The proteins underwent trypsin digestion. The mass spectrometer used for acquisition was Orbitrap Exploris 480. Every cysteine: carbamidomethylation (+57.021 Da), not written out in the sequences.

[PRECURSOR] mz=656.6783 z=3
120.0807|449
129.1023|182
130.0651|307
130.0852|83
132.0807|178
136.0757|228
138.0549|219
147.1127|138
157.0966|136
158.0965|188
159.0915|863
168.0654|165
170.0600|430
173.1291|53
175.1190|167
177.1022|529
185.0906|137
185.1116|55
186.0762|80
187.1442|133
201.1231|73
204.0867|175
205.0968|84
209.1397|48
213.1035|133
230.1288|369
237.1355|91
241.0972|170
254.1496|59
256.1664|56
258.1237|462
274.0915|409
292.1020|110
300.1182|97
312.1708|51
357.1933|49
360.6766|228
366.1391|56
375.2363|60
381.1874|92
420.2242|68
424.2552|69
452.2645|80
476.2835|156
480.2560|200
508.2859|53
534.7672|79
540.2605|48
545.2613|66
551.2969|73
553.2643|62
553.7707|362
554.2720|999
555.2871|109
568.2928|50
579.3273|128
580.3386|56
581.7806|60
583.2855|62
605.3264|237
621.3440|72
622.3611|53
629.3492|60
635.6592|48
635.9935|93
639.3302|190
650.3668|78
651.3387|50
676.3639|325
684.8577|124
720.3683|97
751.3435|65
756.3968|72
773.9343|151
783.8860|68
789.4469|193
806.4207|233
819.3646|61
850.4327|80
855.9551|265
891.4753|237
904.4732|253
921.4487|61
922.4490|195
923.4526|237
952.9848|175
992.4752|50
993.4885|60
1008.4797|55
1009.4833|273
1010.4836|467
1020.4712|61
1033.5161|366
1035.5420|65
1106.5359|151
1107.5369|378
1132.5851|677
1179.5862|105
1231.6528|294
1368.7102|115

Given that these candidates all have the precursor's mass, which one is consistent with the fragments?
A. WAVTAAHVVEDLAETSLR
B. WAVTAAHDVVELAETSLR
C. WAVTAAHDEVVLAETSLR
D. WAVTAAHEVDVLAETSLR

A, namely WAVTAAHVVEDLAETSLR. Per candidate, the matched b and y ions number 18 for A, 16 for B, 16 for C and 16 for D.

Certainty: very high
Assignments:
* 175.12 = y1
* 375.24 = y3
* 476.28 = y4
* 605.33 = y5
* 676.36 = y6
* 789.45 = y7
* 904.47 = y8
* 1033.52 = y9
* 1132.59 = y10
* 1231.65 = y11
* 1368.71 = y12
* 684.86 = y12²⁺
* 806.42 = y15²⁺
* 855.96 = y16²⁺
* 891.48 = y17²⁺
* 258.12 = b2
* 357.19 = b3
* 1179.59 = b11
* 230.13 = a2
* 381.19 = internal TAAH
* 159.09 = imm(W)